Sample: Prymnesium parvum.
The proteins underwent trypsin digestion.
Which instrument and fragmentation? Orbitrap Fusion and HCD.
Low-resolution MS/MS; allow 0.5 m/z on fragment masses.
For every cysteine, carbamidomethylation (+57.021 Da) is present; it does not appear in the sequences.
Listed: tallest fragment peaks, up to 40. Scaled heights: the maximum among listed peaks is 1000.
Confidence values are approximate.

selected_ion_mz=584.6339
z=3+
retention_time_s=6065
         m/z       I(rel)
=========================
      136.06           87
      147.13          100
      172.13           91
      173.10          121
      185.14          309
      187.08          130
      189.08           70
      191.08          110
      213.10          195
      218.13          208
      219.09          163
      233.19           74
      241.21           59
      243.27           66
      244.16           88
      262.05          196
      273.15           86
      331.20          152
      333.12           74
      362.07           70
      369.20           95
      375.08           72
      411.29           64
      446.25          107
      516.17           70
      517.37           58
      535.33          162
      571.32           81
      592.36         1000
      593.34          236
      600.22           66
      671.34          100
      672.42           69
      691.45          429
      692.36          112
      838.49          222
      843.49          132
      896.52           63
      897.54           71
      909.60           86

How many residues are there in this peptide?
18 amino acid residues.

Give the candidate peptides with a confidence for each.
LVDTNGAGDAFVGGFLAK
Chance of being right: 99%
Other candidates: none

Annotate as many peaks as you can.
- y(1), 147.13
- a(2), 185.14
- b(2), 213.10
- y(2), 218.13
- y(3), 331.20
- b(4)-H2O, 411.29
- y(5), 535.33
- y(6), 592.36
- y(6) 13C, 593.34
- b(6), 600.22
- b(7), 671.34
- y(7), 691.45
- y(7) 13C, 692.36
- y(8), 838.49
- b(9), 843.49
- y(9), 909.60

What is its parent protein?
Adenosine kinase (AB1Y20_022807, A0AB34JEE0), residues 289 to 306.

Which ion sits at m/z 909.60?
The identity of the m/z 909.60 peak is y(9): the last 9 residues (AFVGGFLAK), charge 1+.

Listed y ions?
y1, y2, y3, y5, y6, y7, y8 and y9.